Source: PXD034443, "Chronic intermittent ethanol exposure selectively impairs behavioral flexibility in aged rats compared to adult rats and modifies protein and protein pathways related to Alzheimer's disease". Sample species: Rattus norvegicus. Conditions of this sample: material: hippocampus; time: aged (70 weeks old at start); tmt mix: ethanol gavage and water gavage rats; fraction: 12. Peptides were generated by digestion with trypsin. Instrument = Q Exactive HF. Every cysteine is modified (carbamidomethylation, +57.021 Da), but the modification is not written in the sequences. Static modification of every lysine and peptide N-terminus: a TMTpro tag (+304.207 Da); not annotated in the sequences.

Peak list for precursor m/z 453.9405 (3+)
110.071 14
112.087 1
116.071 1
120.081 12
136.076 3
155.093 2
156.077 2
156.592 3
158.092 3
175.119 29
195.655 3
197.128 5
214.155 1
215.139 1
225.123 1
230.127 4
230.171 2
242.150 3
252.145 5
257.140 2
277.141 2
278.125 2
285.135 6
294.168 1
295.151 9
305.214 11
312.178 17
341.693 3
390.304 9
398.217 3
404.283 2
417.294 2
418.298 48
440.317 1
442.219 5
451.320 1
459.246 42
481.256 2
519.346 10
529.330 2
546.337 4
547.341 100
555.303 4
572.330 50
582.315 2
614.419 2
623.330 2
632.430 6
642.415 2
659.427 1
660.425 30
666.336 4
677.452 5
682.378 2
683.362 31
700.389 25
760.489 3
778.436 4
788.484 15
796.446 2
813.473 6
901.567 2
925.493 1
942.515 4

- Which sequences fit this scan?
  #1 LELQLFHR, 99%

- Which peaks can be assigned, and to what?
  175.119: y1+; 312.178: y2+; 156.592: y2++; 459.246: y3+; 230.127: y3++; 572.330: y4+; 700.389: y5+; 813.473: y6+; 942.515: y7+; 418.298: b1+; 547.341: b2+; 660.425: b3+; 788.484: b4+; 901.567: b5+; 158.092: y1-NH3+; 294.168: y2-H2O+; 295.151: y2-NH3+; 442.219: y3-NH3+; 555.303: y4-NH3+; 683.362: y5-NH3+; 796.446: y6-NH3+; 925.493: y7-NH3+; 529.330: b2-H2O+; 642.415: b3-H2O+; 390.304: a1+; 519.346: a2+; 632.430: a3+; 760.489: a4+; 214.155: int(LQ-CO); 242.150: int(LQ); 257.140: int(FH-CO); 285.135: int(FH); 398.217: int(LFH); 110.071: immonium H; 112.087: immonium R-NH3; 120.081: immonium F; 305.214: intact tag

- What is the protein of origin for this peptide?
  Spectrin alpha chain, non-erythrocytic 1 (Sptan1, P16086), residues 1445 to 1452; number of other genes with the same peptide: 2.

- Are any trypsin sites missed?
  Missed cleavages: none.